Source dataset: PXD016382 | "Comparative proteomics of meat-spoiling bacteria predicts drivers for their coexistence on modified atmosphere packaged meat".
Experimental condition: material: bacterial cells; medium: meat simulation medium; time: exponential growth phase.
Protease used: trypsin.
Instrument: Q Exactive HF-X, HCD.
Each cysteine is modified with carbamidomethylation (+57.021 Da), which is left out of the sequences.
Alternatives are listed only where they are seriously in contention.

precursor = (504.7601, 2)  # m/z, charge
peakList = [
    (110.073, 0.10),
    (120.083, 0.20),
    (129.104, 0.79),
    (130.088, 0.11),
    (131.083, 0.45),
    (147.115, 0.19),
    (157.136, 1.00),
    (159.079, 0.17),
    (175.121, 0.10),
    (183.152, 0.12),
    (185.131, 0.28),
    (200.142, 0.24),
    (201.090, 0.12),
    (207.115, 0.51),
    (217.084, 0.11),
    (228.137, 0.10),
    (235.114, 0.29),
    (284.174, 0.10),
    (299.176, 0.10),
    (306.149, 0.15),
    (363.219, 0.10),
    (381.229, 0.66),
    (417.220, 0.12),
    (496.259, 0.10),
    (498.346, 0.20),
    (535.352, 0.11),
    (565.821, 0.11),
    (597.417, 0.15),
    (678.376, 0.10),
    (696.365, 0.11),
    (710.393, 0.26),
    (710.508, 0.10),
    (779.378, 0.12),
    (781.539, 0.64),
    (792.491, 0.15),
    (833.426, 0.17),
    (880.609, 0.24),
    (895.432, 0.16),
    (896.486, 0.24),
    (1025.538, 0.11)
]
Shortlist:
* LGCGLMVMK, 0.90
Modified residues: only the fixed ones
Monoisotopic mass: 1007.4966 Da
Mass error: +8.9 ppm
Intensity explained: 6%
Cleavages seen: 3 of 8
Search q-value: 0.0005
Measured neutral mass: 1007.506 Da
Fragment assignments: y1-NH3 130.088 | y1 147.115 | y6 678.376 | y8 895.432